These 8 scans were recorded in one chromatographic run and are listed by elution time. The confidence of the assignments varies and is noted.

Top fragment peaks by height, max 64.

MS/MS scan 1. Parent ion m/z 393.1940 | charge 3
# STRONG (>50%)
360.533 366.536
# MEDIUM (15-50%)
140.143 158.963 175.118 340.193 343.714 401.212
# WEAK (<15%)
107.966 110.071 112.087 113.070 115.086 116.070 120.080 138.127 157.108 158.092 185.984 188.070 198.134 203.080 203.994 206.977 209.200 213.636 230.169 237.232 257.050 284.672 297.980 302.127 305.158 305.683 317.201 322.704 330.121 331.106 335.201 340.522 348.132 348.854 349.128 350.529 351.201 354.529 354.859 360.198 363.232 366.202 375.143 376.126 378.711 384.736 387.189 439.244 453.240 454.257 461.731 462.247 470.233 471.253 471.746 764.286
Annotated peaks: {"y(1)": 175.118, "y(3)": 401.212, "b(1)": 317.201, "b(2)": 454.257, "b(3)^2+": 305.683, "y(1)-H2O": 157.108, "y(1)-NH3": 158.092, "y(4)-H3PO4": 470.233, "b(4)-H3PO4^2+": 340.193, "b(6)-H3PO4^2+": 453.240, "precursor-H3PO4^3+": 360.533, "precursor-H2O^3+": 387.189, "immonium H": 110.071, "immonium R-NH3": 112.087, "whole tag": 230.169}
Top hit: (tmt)-SHRS(ph)PER
Match probability: 0.95
Also possible: none
Molecular formula: C42[13C]4H78N16[15N]O17P
Precursor mass error: -0.2 ppm
Matched intensity: 37%
Bond coverage: 5 of 6

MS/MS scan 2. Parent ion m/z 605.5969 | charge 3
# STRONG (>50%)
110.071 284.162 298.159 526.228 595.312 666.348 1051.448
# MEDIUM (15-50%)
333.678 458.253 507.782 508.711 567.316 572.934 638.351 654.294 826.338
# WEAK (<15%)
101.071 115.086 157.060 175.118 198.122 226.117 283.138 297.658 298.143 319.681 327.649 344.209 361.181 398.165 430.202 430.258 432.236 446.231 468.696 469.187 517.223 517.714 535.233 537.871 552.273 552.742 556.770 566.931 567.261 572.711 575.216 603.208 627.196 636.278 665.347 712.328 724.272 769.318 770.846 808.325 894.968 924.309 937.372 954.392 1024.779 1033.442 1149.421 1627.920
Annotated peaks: {"y(1)": 175.118, "y(3)": 361.181, "y(8)": 924.309, "y(10)": 1149.421, "y(10)^2+": 575.216, "b(1)": 344.209, "b(2)": 458.253, "b(3)": 595.312, "b(3)^2+": 298.159, "b(4)": 666.348, "b(4)^2+": 333.678, "b(6)^2+": 446.231, "y(4)-H3PO4": 430.202, "y(5)-H3PO4": 567.261, "y(6)-H3PO4": 654.294, "y(6)-H3PO4^2+": 327.649, "y(7)-H3PO4": 769.318, "y(8)-H3PO4": 826.338, "y(9)-H3PO4": 954.392, "y(10)-H3PO4": 1051.448, "y(10)-H3PO4^2+": 526.228, "a(2)": 430.258, "a(3)": 567.316, "a(4)": 638.351, "precursor-H3PO4^3+": 572.934, "internal PQ-CO": 198.122, "internal PQ": 226.117, "internal PQG": 283.138, "internal PQGD": 398.165, "immonium Q": 101.071, "immonium H": 110.071}
Top hit: (tmt)-NNHAPQGDSHS(ph)GER
Match probability: 0.95
Also possible: none
Molecular formula: C66[13C]4H109N25[15N]O29P
Precursor mass error: -0.4 ppm
Matched intensity: 73%
Bond coverage: 7 of 13

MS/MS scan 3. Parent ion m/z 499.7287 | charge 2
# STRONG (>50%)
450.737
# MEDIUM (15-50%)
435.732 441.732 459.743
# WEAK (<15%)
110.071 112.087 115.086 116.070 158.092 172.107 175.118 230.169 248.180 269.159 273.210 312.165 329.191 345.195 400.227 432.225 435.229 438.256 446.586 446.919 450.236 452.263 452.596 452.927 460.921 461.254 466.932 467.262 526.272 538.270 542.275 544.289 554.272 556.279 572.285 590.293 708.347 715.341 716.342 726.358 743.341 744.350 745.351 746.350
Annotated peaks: {"y(1)": 175.118, "y(3)": 329.191, "y(4)": 400.227, "b(1)": 345.195, "b(2)": 432.225, "y(1)-NH3": 158.092, "y(3)-NH3": 312.165, "y(6)-H3PO4": 556.279, "b(4)-H3PO4": 572.285, "b(6)-H3PO4": 726.358, "precursor-H3PO4^2+": 450.737, "immonium R-NH3": 112.087, "whole tag": 230.169}
Top hit: (tmt)-DSS(ph)APGR
Match probability: 0.95
Also possible: none
Molecular formula: C34[13C]4H65N11[15N]O17P
Precursor mass error: -0.4 ppm
Matched intensity: 53%
Bond coverage: 5 of 6

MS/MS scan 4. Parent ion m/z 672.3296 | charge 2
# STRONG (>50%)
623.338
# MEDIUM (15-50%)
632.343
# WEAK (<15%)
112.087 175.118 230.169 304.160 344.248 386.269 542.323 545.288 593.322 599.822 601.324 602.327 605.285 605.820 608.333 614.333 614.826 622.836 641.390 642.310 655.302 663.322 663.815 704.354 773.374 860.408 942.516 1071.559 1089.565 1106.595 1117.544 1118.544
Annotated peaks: {"y(1)": 175.118, "y(2)": 304.160, "y(5)": 605.285, "y(6)": 704.354, "b(1)": 386.269, "y(7)-H3PO4": 773.374, "y(8)-H3PO4": 860.408, "b(3)-H3PO4": 542.323, "b(4)-H3PO4": 641.390, "b(7)-H3PO4": 942.516, "b(8)-H3PO4": 1071.559, "precursor-H3PO4^2+": 623.338, "precursor-H2O^2+": 663.322, "precursor-NH3^2+": 663.815, "immonium R-NH3": 112.087, "whole tag": 230.169}
Top hit: (tmt)-RSS(ph)VATEER
Match probability: 0.80
Also possible: (tmt)-RS(ph)SVATEER [0.15]

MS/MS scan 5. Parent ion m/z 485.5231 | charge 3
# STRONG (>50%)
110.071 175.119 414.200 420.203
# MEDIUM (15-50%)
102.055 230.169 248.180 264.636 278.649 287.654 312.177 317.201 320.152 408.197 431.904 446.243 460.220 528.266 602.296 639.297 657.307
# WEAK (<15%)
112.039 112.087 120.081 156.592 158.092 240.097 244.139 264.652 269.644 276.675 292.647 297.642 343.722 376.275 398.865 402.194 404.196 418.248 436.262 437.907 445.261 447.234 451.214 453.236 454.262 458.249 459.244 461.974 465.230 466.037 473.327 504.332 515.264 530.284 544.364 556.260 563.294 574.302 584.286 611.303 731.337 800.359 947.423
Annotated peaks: {"y(1)": 175.119, "y(2)": 312.177, "y(2)^2+": 156.592, "y(3)": 459.244, "b(1)": 317.201, "b(2)": 446.243, "y(1)-NH3": 158.092, "y(4)-H3PO4": 528.266, "y(4)-H3PO4^2+": 264.636, "y(5)-H3PO4": 657.307, "b(3)-H3PO4": 515.264, "b(4)-H3PO4": 602.296, "b(5)-H3PO4": 731.337, "a(2)": 418.248, "immonium E": 102.055, "immonium H": 110.071, "immonium R-NH3": 112.087, "immonium F": 120.081, "whole tag": 230.169}
Top hit: (tmt)-SES(ph)SES(ph)FHR
Match probability: 0.55
Also possible: (tmt)-SESS(ph)ES(ph)FHR [0.40]

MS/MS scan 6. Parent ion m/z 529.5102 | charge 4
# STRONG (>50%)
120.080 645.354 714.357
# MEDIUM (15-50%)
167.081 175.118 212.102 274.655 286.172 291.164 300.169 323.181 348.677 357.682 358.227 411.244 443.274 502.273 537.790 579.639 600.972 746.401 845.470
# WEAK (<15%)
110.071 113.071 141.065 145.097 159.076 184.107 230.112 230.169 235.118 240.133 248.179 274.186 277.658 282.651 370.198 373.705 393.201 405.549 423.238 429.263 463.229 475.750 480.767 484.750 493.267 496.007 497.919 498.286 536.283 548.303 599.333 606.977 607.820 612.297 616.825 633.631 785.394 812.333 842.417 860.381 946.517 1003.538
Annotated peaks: {"y(1)": 175.118, "y(2)": 274.186, "y(3)": 411.244, "y(4)": 548.303, "y(4)^2+": 274.655, "y(5)": 645.354, "y(5)^2+": 323.181, "y(6)": 746.401, "y(6)^2+": 373.705, "y(7)": 845.470, "y(7)^2+": 423.238, "y(8)": 946.517, "y(9)": 1003.538, "y(9)^2+": 502.273, "y(10)^2+": 537.790, "y(12)^2+": 616.825, "b(1)": 358.227, "b(2)": 429.263, "b(5)": 812.333, "y(9)-H2O^2+": 493.267, "y(12)-H2O^2+": 607.820, "b(3)-H3PO4": 498.286, "b(4)-H3PO4": 599.333, "b(5)-H3PO4": 714.357, "b(6)-H3PO4": 785.394, "b(7)-H3PO4": 842.417, "internal GT-H2O": 141.065, "internal GT": 159.076, "internal AGT-H2O": 212.102, "internal AGT": 230.112, "internal PH": 235.118, "immonium H": 110.071, "whole tag": 230.169}
Top hit: (tmt)-QAS(ph)TDAGTAGTVTPHHVR
Match probability: 0.90
Also possible: (tmt)-QAST(ph)DAGTAGTVTPHHVR [0.05]
Molecular formula: C82[13C]4H141N27[15N]O32P
Precursor mass error: +0.4 ppm
Matched intensity: 55%
Bond coverage: 14 of 17

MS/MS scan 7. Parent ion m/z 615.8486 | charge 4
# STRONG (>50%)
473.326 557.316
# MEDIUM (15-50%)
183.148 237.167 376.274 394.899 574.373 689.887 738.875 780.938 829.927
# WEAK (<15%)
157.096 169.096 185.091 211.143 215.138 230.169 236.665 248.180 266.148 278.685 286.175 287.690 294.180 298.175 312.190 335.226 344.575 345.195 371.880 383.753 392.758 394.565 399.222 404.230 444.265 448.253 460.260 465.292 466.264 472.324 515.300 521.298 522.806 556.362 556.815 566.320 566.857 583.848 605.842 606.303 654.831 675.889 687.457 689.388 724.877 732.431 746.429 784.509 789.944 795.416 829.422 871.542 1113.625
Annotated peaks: {"y(1)": 376.274, "y(2)": 473.326, "y(2)^2+": 237.167, "y(3)": 574.373, "y(3)^2+": 287.690, "y(4)": 687.457, "y(5)": 784.509, "y(5)^2+": 392.758, "y(6)": 871.542, "b(1)": 345.195, "b(2)": 444.265, "b(3)": 515.300, "b(5)^2+": 465.292, "b(6)^2+": 522.806, "b(7)^2+": 606.303, "b(8)^2+": 654.831, "b(10)^2+": 738.875, "b(11)^2+": 795.416, "y(3)-H2O": 556.362, "y(3)-H2O^2+": 278.685, "y(4)-H2O^2+": 335.226, "y(5)-H2O^2+": 383.753, "b(7)-H3PO4": 1113.625, "b(7)-H3PO4^2+": 557.316, "b(8)-H3PO4^2+": 605.842, "b(10)-H3PO4^2+": 689.887, "b(11)-H3PO4^2+": 746.429, "b(12)-H3PO4^2+": 789.944, "b(12)-H2O^2+": 829.927, "internal SP-CO": 157.096, "internal PA": 169.096, "internal PL-CO": 183.148, "internal SP": 185.091, "internal PL": 211.143, "internal LT": 215.138, "internal PPA": 266.148, "internal PLT-H2O": 294.180, "internal ISP": 298.175, "internal PLT": 312.190, "internal SPLT": 399.222, "internal PPAIS": 466.264, "whole tag": 230.169}
Top hit: (tmt)-DVAGK(tmt)DS(ph)PPAISPLTPK(tmt)
Match probability: 0.99
Also possible: none
Molecular formula: C99[13C]12H186N22[15N]3O34P
Precursor mass error: +0.3 ppm
Matched intensity: 81%
Bond coverage: 14 of 16

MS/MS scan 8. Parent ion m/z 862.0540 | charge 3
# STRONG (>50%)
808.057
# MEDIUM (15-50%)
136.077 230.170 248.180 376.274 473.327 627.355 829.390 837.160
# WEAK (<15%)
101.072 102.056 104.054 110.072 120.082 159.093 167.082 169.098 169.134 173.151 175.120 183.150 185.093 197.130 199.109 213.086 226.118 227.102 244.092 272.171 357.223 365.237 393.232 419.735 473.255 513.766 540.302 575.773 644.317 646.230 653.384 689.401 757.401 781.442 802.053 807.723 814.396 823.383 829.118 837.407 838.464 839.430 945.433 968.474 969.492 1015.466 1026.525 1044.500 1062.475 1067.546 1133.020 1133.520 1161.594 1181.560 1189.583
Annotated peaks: {"y(1)": 175.120, "b(1)": 393.232, "b(2)": 540.302, "b(3)": 653.384, "b(4)": 781.442, "b(5)": 838.464, "b(7)": 1026.525, "b(8)": 1189.583, "y(3)-H3PO4": 357.223, "y(10)-H3PO4^2+": 575.773, "a(1)": 365.237, "a(8)": 1161.594, "precursor-H3PO4^3+": 829.390, "immonium Q": 101.072, "immonium M": 104.054, "immonium F": 120.082, "immonium Y": 136.077, "whole tag": 230.170}
Top hit: (tmt)-YFIQGMGYM(ox)ASSC(cam)MTRLS(ph)R
Match probability: 0.70
Also possible: (tmt)-YFIQGMGYM(ox)AS(ph)SC(cam)MTRLSR [0.10]; (tmt)-YFIQGMGYM(ox)ASS(ph)C(cam)MTRLSR [0.10]; (tmt)-YFIQGMGYM(ox)ASSC(cam)MT(ph)RLSR [0.05]

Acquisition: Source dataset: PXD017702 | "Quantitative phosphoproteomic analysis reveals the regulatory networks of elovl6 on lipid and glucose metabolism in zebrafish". The sample was sourced from Danio rerio. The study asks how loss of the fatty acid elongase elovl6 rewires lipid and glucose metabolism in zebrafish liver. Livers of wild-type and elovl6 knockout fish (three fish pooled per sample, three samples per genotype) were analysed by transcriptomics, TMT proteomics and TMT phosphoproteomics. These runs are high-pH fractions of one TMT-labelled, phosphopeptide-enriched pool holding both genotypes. Experimental condition: material: liver; extract: IMAC phosphopeptide enrichment; tmt mix: wild type and elovl6 knockout livers. Peptides were generated by digestion with trypsin. Peptides were fragmented with HCD and the spectra were recorded on Q Exactive Plus.